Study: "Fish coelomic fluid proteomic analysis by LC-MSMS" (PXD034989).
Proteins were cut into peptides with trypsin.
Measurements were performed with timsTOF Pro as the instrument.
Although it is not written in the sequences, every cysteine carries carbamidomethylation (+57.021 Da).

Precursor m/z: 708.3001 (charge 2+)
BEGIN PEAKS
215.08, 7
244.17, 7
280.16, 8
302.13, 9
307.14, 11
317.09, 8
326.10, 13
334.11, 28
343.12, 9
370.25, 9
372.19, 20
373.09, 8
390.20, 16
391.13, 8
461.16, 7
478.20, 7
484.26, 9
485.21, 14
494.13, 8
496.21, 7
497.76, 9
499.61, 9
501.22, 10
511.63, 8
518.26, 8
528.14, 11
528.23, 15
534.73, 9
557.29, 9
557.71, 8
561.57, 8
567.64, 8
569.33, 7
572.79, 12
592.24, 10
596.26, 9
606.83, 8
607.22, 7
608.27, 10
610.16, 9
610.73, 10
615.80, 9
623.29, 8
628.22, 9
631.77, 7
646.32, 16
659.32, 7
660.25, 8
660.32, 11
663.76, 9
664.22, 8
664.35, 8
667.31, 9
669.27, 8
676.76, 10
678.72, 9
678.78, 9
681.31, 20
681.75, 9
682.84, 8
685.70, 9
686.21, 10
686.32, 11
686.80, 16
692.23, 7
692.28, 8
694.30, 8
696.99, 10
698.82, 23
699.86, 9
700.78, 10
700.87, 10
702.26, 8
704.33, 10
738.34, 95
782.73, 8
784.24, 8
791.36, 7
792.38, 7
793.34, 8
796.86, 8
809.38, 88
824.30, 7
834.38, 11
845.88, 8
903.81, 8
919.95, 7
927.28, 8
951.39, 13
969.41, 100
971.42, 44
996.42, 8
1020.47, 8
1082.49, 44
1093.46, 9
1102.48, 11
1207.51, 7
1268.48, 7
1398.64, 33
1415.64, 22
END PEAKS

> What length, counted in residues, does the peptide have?
The peptide is 13 residues long.

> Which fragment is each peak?
390.20 (y4), 518.26 (y5), 681.31 (y6), 738.34 (y7), 809.38 (y8), 969.41 (y9), 485.21 (y9++), 1082.49 (y10), 334.11 (b3), 607.22 (b5), 372.19 (y4-H2O), 791.36 (y8-H2O), 951.39 (y9-H2O), 660.25 (b6-H2O)

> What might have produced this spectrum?
SDMICAGYQEGGK
Est. probability: 0.99

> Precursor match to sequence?
The calculated m/z equals 708.3001; accordingly, the error equals 0.0 ppm.

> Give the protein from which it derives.
Peptidase S1 domain-containing protein (zgc:92313, A0A8C7VSB8, Oncorhynchus mykiss), residues 209 to 221; number of other genes with the same peptide: 2.

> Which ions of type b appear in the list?
b3 and b5.

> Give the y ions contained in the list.
y4, y5, y6, y7, y8, y9 and y10.